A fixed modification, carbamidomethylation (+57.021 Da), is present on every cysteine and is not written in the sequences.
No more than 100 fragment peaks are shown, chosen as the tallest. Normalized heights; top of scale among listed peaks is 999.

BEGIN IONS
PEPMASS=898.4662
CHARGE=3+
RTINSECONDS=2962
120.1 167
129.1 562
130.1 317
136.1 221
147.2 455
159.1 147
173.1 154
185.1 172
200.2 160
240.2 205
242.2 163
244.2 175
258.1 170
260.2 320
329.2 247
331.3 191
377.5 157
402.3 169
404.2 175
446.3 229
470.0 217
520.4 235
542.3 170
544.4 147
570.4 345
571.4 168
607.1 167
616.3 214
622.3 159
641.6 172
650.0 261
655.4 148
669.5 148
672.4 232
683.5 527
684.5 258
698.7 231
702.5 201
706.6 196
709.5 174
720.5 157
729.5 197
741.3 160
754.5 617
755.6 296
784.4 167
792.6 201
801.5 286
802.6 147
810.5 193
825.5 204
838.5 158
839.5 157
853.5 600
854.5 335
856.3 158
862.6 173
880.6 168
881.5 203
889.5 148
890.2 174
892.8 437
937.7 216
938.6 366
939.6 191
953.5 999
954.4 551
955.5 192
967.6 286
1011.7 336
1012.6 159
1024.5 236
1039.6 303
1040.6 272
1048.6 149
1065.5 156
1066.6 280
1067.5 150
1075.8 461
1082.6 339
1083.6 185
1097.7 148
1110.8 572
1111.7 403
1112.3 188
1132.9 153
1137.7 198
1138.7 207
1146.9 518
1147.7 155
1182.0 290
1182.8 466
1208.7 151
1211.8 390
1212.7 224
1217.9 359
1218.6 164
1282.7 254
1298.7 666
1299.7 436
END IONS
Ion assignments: y(1) 147.2, y(2) 260.2, y(3) 331.3, y(4) 402.3, y(6) 544.4, y(7) 672.4, y(8) 801.5, y(9) 938.6, y(9)²⁺ 470.0, y(10) 1039.6, y(10)²⁺ 520.4, y(12) 1211.8, y(13) 1282.7, y(14)²⁺ 698.7, b(3) 329.2, b(5) 570.4, b(6) 683.5, b(7) 754.5, b(8) 853.5, b(9) 967.6, b(10) 1082.6, b(12) 1298.7, b(12)²⁺ 650.0, b(13)²⁺ 706.6, b(15)²⁺ 792.6, b(19)²⁺ 1011.7, b(20)²⁺ 1075.8, b(22)²⁺ 1146.9, b(24)²⁺ 1217.9, y(2)-H2O 242.2, b(20)-H2O²⁺ 1066.6, b(22)-H2O²⁺ 1137.7, b(24)-H2O²⁺ 1208.7, a(1) or y(1)-H2O 129.1, y(7)-NH3 or a(6) 655.4, parent-H2O³⁺ 892.8, b(5)+i 571.4, b(6)+i 684.5, b(7)+i 755.6, y(8)+i 802.6, b(8)+i 854.5, y(9)+i 939.6, b(10)+i 1083.6, y(12)+i 1212.7, b(12)+i 1299.7
Leading candidate: RGDQILAVNDTDLATATHEQAAAALK (prob. 99%)
PTMs: none | Mass error: -0.5 ppm | Order taken from the database: R1-D3, Q4-I5, T11-D12

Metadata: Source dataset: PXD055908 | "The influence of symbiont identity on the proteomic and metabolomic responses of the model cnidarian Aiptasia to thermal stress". Sample species: Exaiptasia diaphana. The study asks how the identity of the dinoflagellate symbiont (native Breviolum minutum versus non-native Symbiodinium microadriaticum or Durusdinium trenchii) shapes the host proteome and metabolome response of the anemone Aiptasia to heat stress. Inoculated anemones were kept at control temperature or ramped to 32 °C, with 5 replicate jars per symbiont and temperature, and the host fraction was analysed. Experimental condition: material: host tissue fraction (symbionts removed). Proteolytic enzyme: trypsin. Instrument: Orbitrap Fusion Lumos (fragmentation by HCD). Fragment masses are of low resolution, good to about 0.5 m/z.